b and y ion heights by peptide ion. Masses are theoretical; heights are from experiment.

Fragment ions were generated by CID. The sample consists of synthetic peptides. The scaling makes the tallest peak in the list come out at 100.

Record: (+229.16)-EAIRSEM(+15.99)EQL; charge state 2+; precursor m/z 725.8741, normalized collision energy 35
260.160 2 y2, 359.213 11 b1
389.203 1 y3, 393.737 1 b5^2+
430.250 6 b2, 454.711 2 y7^2+
458.258 16 b6^2+, 511.253 2 y8^2+
531.776 6 b7^2+, 536.238 5 y4
543.334 9 b3, 546.771 10 y9^2+
596.297 42 b8^2+, 660.327 100 b9^2+
665.281 9 y5, 699.435 14 b4
752.313 3 y6, 786.467 3 b5
908.414 4 y7, 915.510 7 b6
1021.498 3 y8, 1062.545 2 b7
1092.535 9 y9, 1191.588 3 b8

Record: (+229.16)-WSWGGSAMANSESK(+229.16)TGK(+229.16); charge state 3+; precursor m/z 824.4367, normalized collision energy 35
376.276 19 y1, 416.250 25 b1
433.297 39 y2, 446.305 7 y4^2+
489.821 32 y5^2+, 503.282 21 b2
534.345 21 y3, 554.342 25 y6^2+
597.858 12 y7^2+, 654.880 18 y8^2+
689.361 19 b3, 690.398 30 y9^2+
746.382 30 b4, 755.919 26 y10^2+
791.437 100 y11^2+, 803.404 37 b5
834.953 9 y12^2+, 863.464 100 y13^2+
890.436 11 b6, 891.603 60 y4
961.473 30 b7, 969.483 32 b14^2+
978.635 19 y5, 985.014 61 y15^2+
1020.006 63 b15^2+, 1028.530 98 y16^2+
1048.517 16 b16^2+, 1092.513 19 b8
1107.677 9 y6, 1163.551 9 b9
1194.709 7 y7, 1277.594 7 b10
1308.752 5 y8, 1364.625 2 b11
1379.789 5 y9, 1493.668 11 b12
1510.830 4 y10, 1580.700 2 b13
1581.867 2 y11

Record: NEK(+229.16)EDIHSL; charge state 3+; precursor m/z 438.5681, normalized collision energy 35
132.102 1 y1, 219.134 3 y2
244.093 27 b2, 292.656 15 y5^2+
301.179 49 b3^2+, 356.193 12 y3
357.177 7 y6^2+, 365.700 18 b4^2+
423.214 29 b5^2+, 469.277 21 y4
479.756 3 b6^2+, 535.806 100 y7^2+
548.285 10 b7^2+, 584.304 29 y5
591.801 7 b8^2+, 600.327 13 y8^2+
601.351 5 b3, 713.346 31 y6